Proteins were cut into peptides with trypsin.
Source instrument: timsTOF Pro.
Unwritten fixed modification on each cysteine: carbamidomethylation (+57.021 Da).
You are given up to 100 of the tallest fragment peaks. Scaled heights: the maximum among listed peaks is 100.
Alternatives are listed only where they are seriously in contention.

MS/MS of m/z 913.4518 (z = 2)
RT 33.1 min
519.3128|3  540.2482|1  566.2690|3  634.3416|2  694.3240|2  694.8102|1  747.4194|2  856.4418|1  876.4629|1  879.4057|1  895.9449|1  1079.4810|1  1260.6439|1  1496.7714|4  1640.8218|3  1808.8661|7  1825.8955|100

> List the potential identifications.
NAGSHVQNAAELDTALSK (0.99)

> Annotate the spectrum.
  1825.90 prec+
  1496.77 y14+
  1640.82 y16+
  566.27 b6+
  519.31 y5+
  694.32 b7+
  634.34 y6+
  747.42 y7+
  1260.64 y12+
  1079.48 b11+
  540.25 b11++
  879.41 b9+
  856.44 y17++
  876.46 y8+

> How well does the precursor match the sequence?
The calculated m/z comes out at 913.4556, for an error of -4.1 ppm.